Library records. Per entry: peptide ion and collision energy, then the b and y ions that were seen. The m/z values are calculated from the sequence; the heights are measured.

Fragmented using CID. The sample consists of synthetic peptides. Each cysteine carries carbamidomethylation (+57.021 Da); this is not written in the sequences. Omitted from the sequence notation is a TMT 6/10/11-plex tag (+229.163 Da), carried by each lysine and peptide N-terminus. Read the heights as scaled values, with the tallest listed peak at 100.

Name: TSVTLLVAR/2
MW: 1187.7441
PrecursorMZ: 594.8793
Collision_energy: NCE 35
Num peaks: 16
175.1190 18 y_1+
246.1561 6 y_2+
331.2179 20 b_1+
345.2245 6 y_3+
418.2499 18 b_2+
458.3085 11 y_4+
517.3184 20 b_3+
571.3926 17 y_5+
618.3660 33 b_4+
672.4403 35 y_6+
731.4501 91 b_5+
771.5087 19 y_7+
844.5341 100 b_6+
858.5407 65 y_8+
943.6025 56 b_7+
1014.6396 44 b_8+

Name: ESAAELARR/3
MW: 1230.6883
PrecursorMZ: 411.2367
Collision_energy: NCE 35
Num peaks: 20
166.1137 2 y_2++
175.1190 34 y_1+
201.6322 7 y_3++
258.1743 100 y_4++
322.6956 5 y_5++
331.2201 5 y_2+
358.2141 21 y_6++
359.2128 21 b_1+
393.7327 16 y_7++
437.2487 25 y_8++
446.2448 10 b_2+
515.3412 19 y_4+
517.2819 43 b_3+
529.2956 76 b_8++
588.3190 34 b_4+
644.3839 2 y_5+
715.4210 2 y_6+
717.3616 54 b_5+
830.4457 4 b_6+
901.4828 4 b_7+

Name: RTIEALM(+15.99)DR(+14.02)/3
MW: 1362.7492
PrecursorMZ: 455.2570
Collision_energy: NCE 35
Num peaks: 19
189.1346 47 y_1+
193.6393 2 b_1++
244.1631 5 b_2++
282.6441 1 y_4++
300.7052 1 b_3++
304.1616 3 y_2+
365.2265 28 b_4++
386.2713 7 b_1+
400.7450 7 b_5++
439.2260 2 y_7++
457.2870 1 b_6++
487.3190 1 b_2+
530.8047 10 b_7++
564.2810 5 y_4+
588.3182 100 b_8++
635.3181 11 y_5+
729.4457 1 b_4+
764.3607 2 y_6+
877.4448 2 y_7+

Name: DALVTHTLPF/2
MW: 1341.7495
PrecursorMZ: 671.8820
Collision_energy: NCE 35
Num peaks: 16
263.1390 42 y_2+
345.1971 10 b_1+
376.2231 6 y_3+
433.7503 22 b_6++
484.2741 78 b_7++
529.3184 6 b_3+
540.8162 100 b_8++
589.3425 20 b_9++
614.3297 4 y_5+
628.3867 16 b_4+
715.3774 2 y_6+
729.4344 16 b_5+
866.4933 8 b_6+
967.5410 14 b_7+
998.5670 6 y_9+
1080.6251 58 b_8+

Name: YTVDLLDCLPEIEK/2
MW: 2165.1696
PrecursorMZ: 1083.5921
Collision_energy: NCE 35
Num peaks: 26
376.2757 12 y_1+
393.2336 8 b_1+
494.2812 9 b_2+
505.3183 12 y_2+
593.3496 9 b_3+
618.4024 16 y_3+
708.3766 79 b_4+
747.4450 3 y_4+
821.4606 32 b_5+
844.4977 100 y_5+
934.5447 32 b_6+
957.5818 15 y_6+
1049.5717 74 b_7+
1117.6124 62 y_7+
1209.6023 25 b_8+
1232.6394 43 y_8+
1322.6864 40 b_9+
1345.7235 24 y_9+
1419.7391 1 b_10+
1458.8075 50 y_10+
1548.7817 10 b_11+
1573.8345 16 y_11+
1661.8657 6 b_12+
1672.9028 5 y_12+
1773.9506 10 y_13+
1790.9083 10 b_13+

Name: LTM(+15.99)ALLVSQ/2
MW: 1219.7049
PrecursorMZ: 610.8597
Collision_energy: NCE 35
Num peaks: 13
234.1084 39 y_2+
333.1768 14 y_3+
343.2543 6 b_1+
444.3019 16 b_2+
446.2609 10 y_4+
559.3450 3 y_5+
591.3373 2 b_3+
662.3745 2 b_4+
775.4586 13 b_5+
878.4652 4 y_8+
888.5426 33 b_6+
987.6110 100 b_7+
1074.6431 20 b_8+

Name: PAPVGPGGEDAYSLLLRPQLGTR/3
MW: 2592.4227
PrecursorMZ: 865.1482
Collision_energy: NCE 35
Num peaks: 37
327.2230 2 b_1+
398.2601 36 b_2+
495.3128 7 b_3+
527.3300 4 y_9++
574.3307 4 y_5+
583.8720 7 y_10++
594.3813 29 b_4+
627.3881 4 y_11++
651.4027 18 b_5+
671.3835 27 y_6+
708.9197 4 y_12++
744.4383 100 y_13++
748.4555 4 b_6+
801.9517 31 y_14++
805.4769 11 b_7+
827.4846 27 y_7+
894.9838 9 y_16++
923.4945 29 y_17++
940.5687 7 y_8+
962.0305 24 b_17++
972.0209 31 y_18++
991.5410 9 b_9+
1000.5316 31 y_19++
1010.5569 2 b_18++
1050.0658 9 y_20++
1053.6527 7 y_9+
1074.5862 9 b_19++
1098.5922 80 y_21++
1106.5680 33 b_10+
1131.1282 4 b_20++
1134.1107 16 y_22++
1159.6389 9 b_21++
1177.6051 9 b_11+
1210.1627 24 b_22++
1253.7688 2 y_11+
1427.7004 2 b_13+
1487.8693 7 y_13+

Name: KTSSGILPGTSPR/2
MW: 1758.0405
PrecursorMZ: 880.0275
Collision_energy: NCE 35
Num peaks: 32
272.1717 4 y_2+
307.6665 2 y_6++
359.2037 3 y_3+
460.2514 3 y_4+
517.2729 10 y_5+
536.2933 3 y_11++
573.3683 17 b_7++
586.8171 5 y_12++
587.4281 30 b_1+
614.3256 56 y_6+
621.8947 2 b_8++
650.4055 3 b_9++
688.4758 7 b_2+
700.9293 7 b_10++
727.4097 16 y_7+
744.4453 12 b_11++
775.5078 6 b_3+
792.9717 11 b_12++
840.4938 8 y_8+
862.5399 38 b_4+
897.5153 10 y_9+
919.5613 8 b_5+
984.5472 8 y_10+
1032.6454 37 b_6+
1071.5793 16 y_11+
1145.7294 100 b_7+
1172.6270 49 y_12+
1242.7822 2 b_8+
1299.8037 2 b_9+
1400.8513 8 b_10+
1487.8834 10 b_11+
1584.9362 8 b_12+

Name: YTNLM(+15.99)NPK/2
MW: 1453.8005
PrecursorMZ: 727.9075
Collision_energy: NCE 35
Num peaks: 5
376.2757 33 y_1+
473.3285 100 y_2+
587.3714 33 y_3+
982.4865 33 b_6+
1062.5815 33 y_7+

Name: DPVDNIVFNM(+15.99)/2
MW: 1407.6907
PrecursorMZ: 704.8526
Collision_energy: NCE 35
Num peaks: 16
280.0962 17 y_2+
345.1971 4 b_1+
427.1646 42 y_3+
442.2499 9 b_2+
526.2330 23 y_4+
541.3184 8 b_3+
639.3171 9 y_5+
656.3453 5 b_4+
753.3600 2 y_6+
770.3882 5 b_5+
868.3869 5 y_7+
883.4723 46 b_6+
982.5406 100 b_7+
1064.5081 2 y_9+
1129.6091 34 b_8+
1243.6520 9 b_9+

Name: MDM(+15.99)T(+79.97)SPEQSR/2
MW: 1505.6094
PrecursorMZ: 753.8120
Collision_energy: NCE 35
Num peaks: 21
262.1510 4 y_2+
308.6561 1 y_5++
352.1721 4 y_6++
361.2107 3 b_1+
390.2096 12 y_3+
442.6791 1 y_7++
476.2376 20 b_2+
516.1968 6 y_8++
519.2521 3 y_4+
616.3049 39 y_5+
623.2730 12 b_3+
703.3369 100 y_6+
804.2870 5 b_4+
884.3510 1 y_7+
891.3191 5 b_5+
988.3718 2 b_6+
1031.3864 7 y_8+
1117.4144 6 b_7+
1146.4133 2 y_9+
1245.4730 2 b_8+
1332.5050 2 b_9+

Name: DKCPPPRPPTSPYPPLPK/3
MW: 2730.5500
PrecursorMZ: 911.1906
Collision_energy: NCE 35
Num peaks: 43
345.1971 22 b_1+
376.2757 22 y_1+
390.7627 11 y_5++
431.7465 3 b_3++
472.2943 6 y_6++
473.3285 89 y_2+
480.2729 6 b_4++
528.7993 6 b_5++
577.3256 6 b_6++
586.4125 8 y_3+
614.8606 3 y_9++
655.3762 28 b_7++
683.4653 19 y_4+
702.4550 11 b_2+
703.9026 8 b_8++
711.9133 14 y_11++
780.5181 78 y_5+
789.9639 6 y_12++
802.9528 11 b_10++
838.4903 17 y_13++
846.4688 28 b_11++
862.4857 39 b_3+
887.0167 28 y_14++
894.9952 22 b_12++
935.5430 83 y_15++
943.5814 8 y_6+
959.5385 6 b_4+
976.5269 61 b_13++
1015.5583 22 y_16++
1025.0532 17 b_14++
1040.6342 19 y_7+
1073.5796 14 b_15++
1127.6663 8 y_8+
1130.1217 100 b_16++
1153.6440 3 b_6+
1178.6481 6 b_17++
1194.1874 39 y_17++
1228.7139 8 y_9+
1309.7451 8 b_7+
1325.7666 3 y_10+
1422.8195 19 y_11+
1870.0789 6 y_15+
1952.0464 6 b_13+

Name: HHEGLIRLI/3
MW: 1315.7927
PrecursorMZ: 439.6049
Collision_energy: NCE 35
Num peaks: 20
132.1019 1 y_1+
245.1860 1 y_2+
252.6477 21 b_2++
317.1689 53 b_3++
345.6797 18 b_4++
367.2291 42 b_1+
401.2871 11 y_3+
402.2217 40 b_5++
407.2633 30 y_7++
458.7637 2 b_6++
475.7927 100 y_8++
504.2880 19 b_2+
514.3712 15 y_4+
536.8143 49 b_7++
593.3563 3 b_8++
627.4552 5 y_5+
633.3306 1 b_3+
684.4767 46 y_6+
690.3521 1 b_4+
813.5193 12 y_7+

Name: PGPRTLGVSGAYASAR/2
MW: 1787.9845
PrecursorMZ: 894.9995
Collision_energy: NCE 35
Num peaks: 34
333.1881 4 y_3+
384.2444 10 b_2+
404.2252 6 y_4+
481.2972 2 b_3+
504.3136 4 b_8++
526.2802 1 y_11++
567.2885 10 y_5+
576.3403 21 b_10++
611.8589 59 b_11++
637.3983 11 b_4+
638.3256 10 y_6+
654.8546 9 y_13++
693.3906 100 b_12++
695.3471 15 y_7+
703.3810 12 y_14++
728.9091 91 b_13++
738.4460 12 b_5+
772.4252 73 b_14++
782.3792 15 y_8+
807.9437 68 b_15++
851.5300 17 b_6+
908.5515 10 b_7+
938.4690 22 y_10+
1007.6199 16 b_8+
1051.5531 35 y_11+
1094.6520 6 b_9+
1151.6735 6 b_10+
1152.6007 41 y_12+
1222.7106 24 b_11+
1385.7739 20 b_12+
1405.7546 1 y_14+
1456.8110 23 b_13+
1543.8430 27 b_14+
1614.8801 55 b_15+